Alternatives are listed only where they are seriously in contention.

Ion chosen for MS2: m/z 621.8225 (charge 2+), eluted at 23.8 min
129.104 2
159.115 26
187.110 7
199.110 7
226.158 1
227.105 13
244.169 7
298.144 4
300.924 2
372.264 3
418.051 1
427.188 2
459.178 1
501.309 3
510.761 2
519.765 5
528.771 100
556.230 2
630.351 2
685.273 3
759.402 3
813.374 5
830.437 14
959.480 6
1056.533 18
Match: SVPEAEEEKPK - 99%
Monoisotopic mass: 1241.6139 Da | Precursor mass error: +13.3 ppm | Share of listed intensity explained: 96% | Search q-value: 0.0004 | Precursor neutral mass: 1241.630 Da | Residues the ladder does not order: S1-V2, P10-K11
Fragment assignments: 528.771 [y9^2], 159.115 [a2], 1056.533 [y9], 830.437 [y7], 227.105 [PE internal], 244.169 [y2], 187.110 [b2], 199.110 [PE-CO internal], 959.480 [y8], 519.765 [y9-H2O^2], 298.144 [PEA internal], 759.402 [y6], 372.264 [y3], 685.273 [PEAEEE internal], 501.309 [y4], 630.351 [y5], 427.188 [PEAE internal], 556.230 [PEAEE internal], 129.104 [y1-H2O], 226.158 [y2-H2O], 459.178 [EAEE internal]

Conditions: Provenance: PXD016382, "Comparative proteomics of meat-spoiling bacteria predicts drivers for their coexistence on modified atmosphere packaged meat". Experimental condition: material: bacterial cells; medium: meat simulation medium; time: exponential growth phase. Proteins were proteolysed with trypsin. MS/MS on Q Exactive HF-X, fragmentation by HCD.